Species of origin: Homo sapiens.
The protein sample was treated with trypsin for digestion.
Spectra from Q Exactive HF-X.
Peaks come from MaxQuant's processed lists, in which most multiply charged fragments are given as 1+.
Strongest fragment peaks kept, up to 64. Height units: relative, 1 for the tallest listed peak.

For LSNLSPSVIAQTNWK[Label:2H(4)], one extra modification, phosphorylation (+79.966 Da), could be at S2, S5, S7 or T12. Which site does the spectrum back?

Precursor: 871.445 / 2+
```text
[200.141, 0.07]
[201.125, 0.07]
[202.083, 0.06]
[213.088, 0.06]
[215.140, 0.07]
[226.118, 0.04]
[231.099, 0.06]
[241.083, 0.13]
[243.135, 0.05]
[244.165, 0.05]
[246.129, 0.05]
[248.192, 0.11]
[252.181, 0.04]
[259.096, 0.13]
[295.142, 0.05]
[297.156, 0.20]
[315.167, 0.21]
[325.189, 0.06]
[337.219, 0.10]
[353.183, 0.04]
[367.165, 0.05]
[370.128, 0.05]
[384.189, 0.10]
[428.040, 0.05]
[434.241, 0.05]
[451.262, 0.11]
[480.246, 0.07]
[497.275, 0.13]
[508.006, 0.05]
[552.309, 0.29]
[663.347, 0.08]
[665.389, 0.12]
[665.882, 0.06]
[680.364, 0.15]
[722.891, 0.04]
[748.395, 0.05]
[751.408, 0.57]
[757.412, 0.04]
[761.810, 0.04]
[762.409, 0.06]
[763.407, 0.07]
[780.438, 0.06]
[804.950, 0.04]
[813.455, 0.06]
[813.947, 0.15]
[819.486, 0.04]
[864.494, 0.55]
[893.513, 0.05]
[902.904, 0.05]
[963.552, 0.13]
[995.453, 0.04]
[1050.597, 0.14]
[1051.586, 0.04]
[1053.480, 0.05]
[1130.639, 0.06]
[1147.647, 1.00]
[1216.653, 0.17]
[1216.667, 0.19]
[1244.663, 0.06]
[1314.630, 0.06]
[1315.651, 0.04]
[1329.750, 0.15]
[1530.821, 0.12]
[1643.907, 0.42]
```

The site turns out to be S5: LSNLS[Phospho]PSVIAQTNWK[Label:2H(4)]. When tested against y(9)+ at 1050.597 and y(10)+ at 1147.647, the placement at S5 holds and the placement at S7 does not. What is seen for b(2)+ at 201.125, b(3)+ at 315.167 and y(11)+ at 1314.630 fits S5 and does not fit S2. Agreement with y(6)+ at 751.408, y(7)+ at 864.494 and y(10)+ at 1147.647 is found for S5 but not for T12.

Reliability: firm, 99%
Interpreted peaks:
- y(10)+, 1147.647
- y(6)+, 751.408
- y(7)+, 864.494
- y(4)+, 552.309
- b(3)+, 315.167
- b(3)-H2O+, 297.156
- y(11)-H3PO4+, 1216.667
- y(12)-H3PO4+, 1329.750
- y(5)+, 680.364
- y(9)+, 1050.597
- y(8)+, 963.552
- b(5)-H3PO4+, 497.275
- y(14)-H3PO4+, 1530.821
- y(12)-H3PO4++, 665.389
- y(3)+, 451.262
- y(2)+, 337.219
- y(5)-NH3+, 663.347
- b(2)+, 201.125
- b(8)-H3PO4+, 780.438
- y(11)+, 1314.630
- internal SN, 202.083
- b(9)-H3PO4+, 893.513
- y(3)-NH3+, 434.241